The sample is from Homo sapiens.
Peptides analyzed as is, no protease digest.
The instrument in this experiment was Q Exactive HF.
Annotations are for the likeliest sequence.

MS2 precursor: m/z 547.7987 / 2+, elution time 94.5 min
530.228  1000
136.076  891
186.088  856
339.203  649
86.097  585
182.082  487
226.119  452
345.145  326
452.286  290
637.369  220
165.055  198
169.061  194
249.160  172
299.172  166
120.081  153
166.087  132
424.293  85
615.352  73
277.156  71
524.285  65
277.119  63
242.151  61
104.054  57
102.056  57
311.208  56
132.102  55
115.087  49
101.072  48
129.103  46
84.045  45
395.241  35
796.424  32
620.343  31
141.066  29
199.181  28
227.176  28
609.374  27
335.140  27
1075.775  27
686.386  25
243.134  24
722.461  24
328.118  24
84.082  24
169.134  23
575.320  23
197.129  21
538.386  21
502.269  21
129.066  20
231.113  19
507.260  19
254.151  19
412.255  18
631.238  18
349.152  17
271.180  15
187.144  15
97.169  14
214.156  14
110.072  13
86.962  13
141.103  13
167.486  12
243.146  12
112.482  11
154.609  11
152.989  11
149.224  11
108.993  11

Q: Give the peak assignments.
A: 136.076 -> imm Y, 186.088 -> b(2), 339.203 -> internal-QIP, 86.097 -> imm L/I, 182.082 -> y(1), 226.119 -> internal-PQ, 345.145 -> y(2), 452.286 -> internal-IPQI, 637.369 -> b(6), 169.061 -> b(2)-NH3, 249.160 -> internal-LY-CO, 299.172 -> b(3), 615.352 -> internal-PQILY, 277.156 -> internal-LY, 524.285 -> b(5), 242.151 -> internal-QI, 101.072 -> imm Q, 84.045 -> imm Q-NH3, 796.424 -> y(6), 620.343 -> b(6)-NH3, 199.181 -> internal-IL-CO, 227.176 -> internal-IL, 609.374 -> a(6), 507.260 -> b(5)-NH3, 271.180 -> a(3), 214.156 -> internal-QI-CO

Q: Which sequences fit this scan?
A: GQIPQILYY
Certainty: 99%

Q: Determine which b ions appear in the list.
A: b2, b3, b5 and b6.